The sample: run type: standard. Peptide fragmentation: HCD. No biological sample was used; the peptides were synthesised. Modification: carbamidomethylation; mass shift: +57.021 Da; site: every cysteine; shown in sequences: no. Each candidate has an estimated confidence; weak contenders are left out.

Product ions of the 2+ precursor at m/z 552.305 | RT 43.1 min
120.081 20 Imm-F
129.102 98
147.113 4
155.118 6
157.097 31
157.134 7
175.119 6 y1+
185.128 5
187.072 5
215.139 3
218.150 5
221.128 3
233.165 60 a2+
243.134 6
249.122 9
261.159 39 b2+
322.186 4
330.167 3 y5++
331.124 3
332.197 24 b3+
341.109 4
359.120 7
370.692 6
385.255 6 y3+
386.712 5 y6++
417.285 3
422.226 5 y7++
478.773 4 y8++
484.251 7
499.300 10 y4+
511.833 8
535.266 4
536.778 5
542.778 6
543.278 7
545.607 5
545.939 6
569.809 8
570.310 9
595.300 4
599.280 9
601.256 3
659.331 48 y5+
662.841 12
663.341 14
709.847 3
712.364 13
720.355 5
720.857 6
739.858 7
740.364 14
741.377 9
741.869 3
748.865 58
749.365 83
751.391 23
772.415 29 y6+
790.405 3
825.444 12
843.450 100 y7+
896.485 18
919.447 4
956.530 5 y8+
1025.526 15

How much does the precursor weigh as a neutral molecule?
1102.595 Da, the result of (m/z minus 1.00728) times 2.

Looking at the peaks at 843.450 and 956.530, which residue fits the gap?
The two peaks differ by 113.080; this matches leucine or isoleucine (L/I), residue mass 113.084.

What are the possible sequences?
  FLAICNPLR 99%

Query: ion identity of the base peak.
m/z 843.450, ion y7+, the last 7 residues (AICNPLR), charge 1+.